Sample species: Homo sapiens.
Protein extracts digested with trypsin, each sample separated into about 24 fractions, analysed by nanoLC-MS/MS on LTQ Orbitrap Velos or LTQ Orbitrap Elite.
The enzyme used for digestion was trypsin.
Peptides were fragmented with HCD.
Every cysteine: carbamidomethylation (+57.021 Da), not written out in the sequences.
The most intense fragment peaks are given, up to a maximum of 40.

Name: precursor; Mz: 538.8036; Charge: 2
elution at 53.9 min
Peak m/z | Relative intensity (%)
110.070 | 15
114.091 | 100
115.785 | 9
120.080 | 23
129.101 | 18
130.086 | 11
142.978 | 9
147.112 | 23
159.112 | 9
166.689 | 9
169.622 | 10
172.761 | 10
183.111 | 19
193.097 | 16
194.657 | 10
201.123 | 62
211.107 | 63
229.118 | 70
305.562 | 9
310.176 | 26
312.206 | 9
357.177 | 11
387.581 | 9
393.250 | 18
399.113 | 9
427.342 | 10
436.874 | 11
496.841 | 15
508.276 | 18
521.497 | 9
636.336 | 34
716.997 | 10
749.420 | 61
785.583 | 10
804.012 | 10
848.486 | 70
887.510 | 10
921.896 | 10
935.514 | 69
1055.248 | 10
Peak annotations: a1+ (114.091), Imm-F (120.080), y1-H2O+ (129.101), y1-NH3+ (130.086), y1+ (147.112), a2+ (201.123), b2-H2O+ (211.107), b2+ (229.118), b3-H2O+ (310.176), IQD internal (357.177), y3+ (393.250), y4+ (508.276), y5+ (636.336), y6+ (749.420), y7+ (848.486), y8+ (935.514)
Best match: [Acetyl]-VSVIQDFVK
Conf.: confident, 99%
Also possible: none
Explained intensity: 73% | Backbone bonds with an ion: 7 of 8 | Protein: CGG triplet repeat-binding protein 1 (CGGBP1, Q9UFW8) | Protein positions: 101-109 | Measured neutral mass: 1075.593 Da | Order taken from the database: F7-V8